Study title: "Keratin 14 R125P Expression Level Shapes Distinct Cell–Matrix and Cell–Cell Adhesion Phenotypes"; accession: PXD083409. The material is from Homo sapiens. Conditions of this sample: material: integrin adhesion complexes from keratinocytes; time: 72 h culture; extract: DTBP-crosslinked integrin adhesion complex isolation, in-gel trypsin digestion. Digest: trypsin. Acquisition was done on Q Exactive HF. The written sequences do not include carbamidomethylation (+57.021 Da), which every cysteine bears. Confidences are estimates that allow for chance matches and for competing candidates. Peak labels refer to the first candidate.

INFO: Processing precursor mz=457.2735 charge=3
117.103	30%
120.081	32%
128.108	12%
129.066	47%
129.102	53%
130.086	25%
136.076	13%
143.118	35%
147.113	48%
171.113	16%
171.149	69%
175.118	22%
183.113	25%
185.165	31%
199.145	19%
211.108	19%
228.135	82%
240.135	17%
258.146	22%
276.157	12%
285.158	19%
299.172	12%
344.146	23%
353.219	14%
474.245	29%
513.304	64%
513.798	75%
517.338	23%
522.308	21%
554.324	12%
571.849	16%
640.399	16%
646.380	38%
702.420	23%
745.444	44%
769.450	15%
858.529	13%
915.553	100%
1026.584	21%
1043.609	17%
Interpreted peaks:
147.113  y1
276.157  y2
517.338  y4
646.380  y5
745.444  y6
858.529  y7
915.553  y8
1043.609  y9
522.308  y9^2+
571.849  y10^2+
129.066  b2
228.135  b3
129.102  y1-H2O
130.086  y1-NH3
258.146  y2-H2O
1026.584  y9-NH3
513.304  y9-H2O^2+
513.798  y9-NH3^2+
143.118  internal AV-CO
171.113  internal AV
171.149  internal VV-CO
199.145  internal VV
285.158  internal VQG
299.172  internal QGL
Plausible peptides:
1) GAVVQGLVEKLEK (very high, 99%)
Modified residues: none; Calculated mass: 1368.7977 Da; Matched intensity: 73%; Bond coverage: 10 of 12; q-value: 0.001; Protein: Laminin subunit gamma-2 (LAMC2, Q13753); Organism: Homo sapiens